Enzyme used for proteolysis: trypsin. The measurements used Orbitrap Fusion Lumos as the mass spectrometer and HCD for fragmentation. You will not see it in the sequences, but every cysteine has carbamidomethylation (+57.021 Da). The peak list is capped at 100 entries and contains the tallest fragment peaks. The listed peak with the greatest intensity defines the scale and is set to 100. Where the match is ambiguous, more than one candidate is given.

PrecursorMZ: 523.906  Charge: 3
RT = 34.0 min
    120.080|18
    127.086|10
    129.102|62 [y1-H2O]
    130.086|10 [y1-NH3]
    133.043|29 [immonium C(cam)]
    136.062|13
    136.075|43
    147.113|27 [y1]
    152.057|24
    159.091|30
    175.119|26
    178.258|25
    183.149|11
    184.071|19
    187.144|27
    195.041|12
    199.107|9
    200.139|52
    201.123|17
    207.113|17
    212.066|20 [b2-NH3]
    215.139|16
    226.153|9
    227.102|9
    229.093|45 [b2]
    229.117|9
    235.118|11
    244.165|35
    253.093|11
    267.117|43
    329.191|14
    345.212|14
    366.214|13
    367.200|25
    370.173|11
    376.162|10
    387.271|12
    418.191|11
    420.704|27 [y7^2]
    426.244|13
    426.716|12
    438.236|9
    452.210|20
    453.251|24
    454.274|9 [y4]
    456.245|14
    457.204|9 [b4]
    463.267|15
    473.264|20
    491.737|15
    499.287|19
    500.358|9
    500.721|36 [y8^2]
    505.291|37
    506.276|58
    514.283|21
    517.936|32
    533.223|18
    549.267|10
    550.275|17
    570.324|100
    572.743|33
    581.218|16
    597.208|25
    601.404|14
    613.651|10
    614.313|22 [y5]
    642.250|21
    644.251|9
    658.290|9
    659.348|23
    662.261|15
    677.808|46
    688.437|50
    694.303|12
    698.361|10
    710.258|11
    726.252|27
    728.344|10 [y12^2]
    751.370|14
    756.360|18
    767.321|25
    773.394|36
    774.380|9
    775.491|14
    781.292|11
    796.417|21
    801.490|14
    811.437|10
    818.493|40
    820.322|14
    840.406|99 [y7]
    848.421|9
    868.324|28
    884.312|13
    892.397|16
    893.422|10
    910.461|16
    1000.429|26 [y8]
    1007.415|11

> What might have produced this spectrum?
NNIDICPECGHLK
ID confidence: confident

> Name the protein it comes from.
Large ribosomal subunit protein bL32m (Mrpl32, Q9DCI9), residues 104 to 116.

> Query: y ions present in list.
y1, y4, y5, y7, y8 and y12.

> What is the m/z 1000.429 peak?
m/z 1000.429 corresponds to y8, i.e. the last 8 residues (CPECGHLK), charge 1+.

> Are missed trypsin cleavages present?
Count: 0.